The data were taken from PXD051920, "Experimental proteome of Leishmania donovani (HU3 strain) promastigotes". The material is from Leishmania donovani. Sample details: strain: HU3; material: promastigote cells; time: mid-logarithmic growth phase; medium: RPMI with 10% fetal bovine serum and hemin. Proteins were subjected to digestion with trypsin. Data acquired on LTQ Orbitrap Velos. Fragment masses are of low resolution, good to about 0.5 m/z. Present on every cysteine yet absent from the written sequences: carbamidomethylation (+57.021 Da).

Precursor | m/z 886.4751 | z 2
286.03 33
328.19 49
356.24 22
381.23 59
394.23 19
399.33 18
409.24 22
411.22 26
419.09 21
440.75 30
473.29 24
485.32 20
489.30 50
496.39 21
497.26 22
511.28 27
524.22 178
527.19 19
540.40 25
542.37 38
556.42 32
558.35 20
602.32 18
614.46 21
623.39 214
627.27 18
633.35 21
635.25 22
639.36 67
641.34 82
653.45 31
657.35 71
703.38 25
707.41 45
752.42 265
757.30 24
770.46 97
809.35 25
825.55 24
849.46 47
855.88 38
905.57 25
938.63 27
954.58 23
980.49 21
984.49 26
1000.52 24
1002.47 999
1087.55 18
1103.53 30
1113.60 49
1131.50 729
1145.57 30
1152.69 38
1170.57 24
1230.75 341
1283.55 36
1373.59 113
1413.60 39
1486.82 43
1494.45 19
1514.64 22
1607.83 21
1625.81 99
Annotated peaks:
* 489.30 = y4
* 602.32 = y5 +I
* 703.38 = y6 +T
* 905.57 = y8 +SD
* 1002.47 = y9 +P
* 1131.50 = y10 +E
* 1230.75 = y11 +V
* 1373.59 = y12 +E(+14.02)
* 1486.82 = y13 +L
* 286.03 = b3 +TIA
* 399.33 = b4 +L
* 542.37 = b5 +E(+14.02)
* 641.34 = b6 +V
* 770.46 = b7 +E
* 954.58 = b9 +PS
* 1170.57 = b11 +DT
* 1283.55 = b12 +I
* 1625.81 = b15 +ENV
* 984.49 = y9-18
* 1113.60 = y10-18
* 381.23 = b4-18
* 524.22 = b5-18
* 623.39 = b6-18
* 752.42 = b7-18
* 849.46 = b8-18
* 1152.69 = b11-18
* 1607.83 = b15-18
Likeliest peptide: TIALE(+14.02)VEPSDTIENVK, fairly high, 90%
PTMs: methylation on E5
Elemental formula: C77H130N18O29
Bond coverage: 11 of 15
Order not fixed by the main ion series: T1-A3, E13-V15